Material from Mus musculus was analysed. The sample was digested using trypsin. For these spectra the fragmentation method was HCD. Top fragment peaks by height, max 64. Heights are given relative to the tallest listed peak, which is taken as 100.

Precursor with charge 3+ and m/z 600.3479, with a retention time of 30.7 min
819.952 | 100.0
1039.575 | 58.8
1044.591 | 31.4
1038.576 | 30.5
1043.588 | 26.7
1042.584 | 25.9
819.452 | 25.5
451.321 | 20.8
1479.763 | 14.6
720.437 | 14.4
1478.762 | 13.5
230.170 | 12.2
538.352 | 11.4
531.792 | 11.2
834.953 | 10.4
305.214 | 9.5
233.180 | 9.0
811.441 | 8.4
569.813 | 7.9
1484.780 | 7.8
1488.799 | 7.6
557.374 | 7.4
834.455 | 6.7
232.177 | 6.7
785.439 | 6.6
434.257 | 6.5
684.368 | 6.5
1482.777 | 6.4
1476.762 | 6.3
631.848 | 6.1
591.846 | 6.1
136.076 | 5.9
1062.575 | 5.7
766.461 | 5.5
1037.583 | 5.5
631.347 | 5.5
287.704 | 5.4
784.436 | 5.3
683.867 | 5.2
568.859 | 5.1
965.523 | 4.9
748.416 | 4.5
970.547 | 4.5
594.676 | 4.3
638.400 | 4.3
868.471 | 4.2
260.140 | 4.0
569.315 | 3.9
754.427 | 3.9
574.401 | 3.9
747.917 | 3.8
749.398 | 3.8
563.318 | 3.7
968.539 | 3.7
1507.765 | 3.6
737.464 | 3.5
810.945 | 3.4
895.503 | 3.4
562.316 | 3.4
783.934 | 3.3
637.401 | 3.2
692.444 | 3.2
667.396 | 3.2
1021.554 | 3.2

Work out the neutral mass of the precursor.
Computed: 1798.022 Da. Method: (m/z − 1.00728) × 3.

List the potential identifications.
(tmtpro)-LRYPPNSESK(tmtpro) (0.99)

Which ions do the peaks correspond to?
136.076 (imm Y) | 287.704 (b(2) 2+) | 305.214 (cleaved tag) | 451.321 (y(1)) | 531.792 (y(7) 2+) | 538.352 (y(2)) | 557.374 (b(2)-NH3) | 574.401 (b(2)) | 594.676 (precursor-NH3 3+) | 631.347 (b(8) 2+) | 631.848 (b(8) 2+ 13C) | 667.396 (y(3)) | 720.437 (b(3)-NH3) | 737.464 (b(3)) | 754.427 (y(4)) | 868.471 (y(5)) | 965.523 (y(6)) | 1062.575 (y(7))

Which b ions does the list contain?
b2, b3 and b8.

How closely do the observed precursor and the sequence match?
The error is -0.9 ppm relative to the theoretical m/z of 600.3484.

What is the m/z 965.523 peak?
m/z 965.523 represents y(6), namely the last 6 residues (PNSESK), charge 1+.

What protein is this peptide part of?
Aldehyde dehydrogenase family 3 member A2 (Aldh3a2, P47740), residues 438 to 447; the same sequence is also encoded elsewhere (other genes: 1).